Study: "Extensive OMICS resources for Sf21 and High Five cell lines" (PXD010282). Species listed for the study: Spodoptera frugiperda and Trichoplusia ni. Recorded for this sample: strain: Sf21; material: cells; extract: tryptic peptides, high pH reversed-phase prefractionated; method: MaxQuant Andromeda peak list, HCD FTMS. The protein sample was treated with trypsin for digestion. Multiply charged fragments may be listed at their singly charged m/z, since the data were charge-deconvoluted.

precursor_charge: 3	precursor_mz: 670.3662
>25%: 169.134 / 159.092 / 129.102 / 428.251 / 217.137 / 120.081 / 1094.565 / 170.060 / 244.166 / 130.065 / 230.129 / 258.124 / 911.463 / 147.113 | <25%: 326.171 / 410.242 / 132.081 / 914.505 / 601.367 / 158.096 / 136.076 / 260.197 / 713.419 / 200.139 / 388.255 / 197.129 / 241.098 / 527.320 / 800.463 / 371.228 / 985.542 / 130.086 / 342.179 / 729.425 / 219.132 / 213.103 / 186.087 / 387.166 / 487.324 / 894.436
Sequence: WAEAKPVEIANAQNVQLK
Posterior probability: 99%
Other contenders: none
Molecular formula: C90H145N25O27 | Calculated mass: 2008.0742 Da | Precursor error: +1.3 ppm | Matched intensity: 48% | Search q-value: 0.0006
Assignments: y1 at 147.113, y2 at 260.197, y3 at 388.255, y4 at 487.324, y4(2+) at 244.166, y5 at 601.367, y6 at 729.425, y7 at 800.463, y8 at 914.505, y9 at 985.542, b2 at 258.124, b3 at 387.166, b6(2+) at 342.179, b8 at 911.463, y1-18 at 129.102, y1-17 at 130.086, y3-17 at 371.228, b8-17 at 894.436, a2 at 230.129, internal PVE at 326.171, immonium W at 159.092